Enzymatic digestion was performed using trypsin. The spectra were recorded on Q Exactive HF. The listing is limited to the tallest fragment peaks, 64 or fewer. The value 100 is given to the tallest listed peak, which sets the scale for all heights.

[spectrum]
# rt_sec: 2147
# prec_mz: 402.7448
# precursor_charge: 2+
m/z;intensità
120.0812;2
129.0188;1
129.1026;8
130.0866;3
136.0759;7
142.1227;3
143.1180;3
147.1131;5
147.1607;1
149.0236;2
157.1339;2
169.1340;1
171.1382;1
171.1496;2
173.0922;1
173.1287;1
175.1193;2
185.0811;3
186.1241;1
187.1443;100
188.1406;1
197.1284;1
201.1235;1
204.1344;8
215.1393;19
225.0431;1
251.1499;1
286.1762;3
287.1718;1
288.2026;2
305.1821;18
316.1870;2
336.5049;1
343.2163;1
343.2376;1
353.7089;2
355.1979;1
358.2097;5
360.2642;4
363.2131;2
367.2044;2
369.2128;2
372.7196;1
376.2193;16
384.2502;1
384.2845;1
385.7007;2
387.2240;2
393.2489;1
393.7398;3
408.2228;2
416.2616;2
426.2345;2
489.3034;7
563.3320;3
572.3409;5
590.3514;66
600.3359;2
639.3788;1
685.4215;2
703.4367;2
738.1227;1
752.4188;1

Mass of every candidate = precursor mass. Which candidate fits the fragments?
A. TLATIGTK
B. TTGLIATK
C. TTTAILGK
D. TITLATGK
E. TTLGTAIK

It's D: TITLATGK.

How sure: 99%
Peak assignments:
| m/z | ion |
|---|---|
| 187.1443 | a2 |
| 590.3514 | y6 |
| 215.1393 | b2 |
| 305.1821 | y3 |
| 376.2193 | y4 |
| 129.1026 | y1-H2O |
| 204.1344 | y2 |
| 489.3034 | y5 |
| 147.1131 | y1 |
| 572.3409 | y6-H2O |
| 358.2097 | y4-H2O |
| 286.1762 | int TLA |
| 393.7398 | parent-H2O(2+) |
| 130.0866 | y1-NH3 |
| 316.1870 | b3 |
| 387.2240 | int TLAT |
| 703.4367 | y7 |
| 685.4215 | y7-H2O |
| 186.1241 | y2-H2O |
| 343.2163 | y7-H2O(2+) |
| 197.1284 | b2-H2O |
| 287.1718 | y3-H2O |
| 173.0922 | int AT |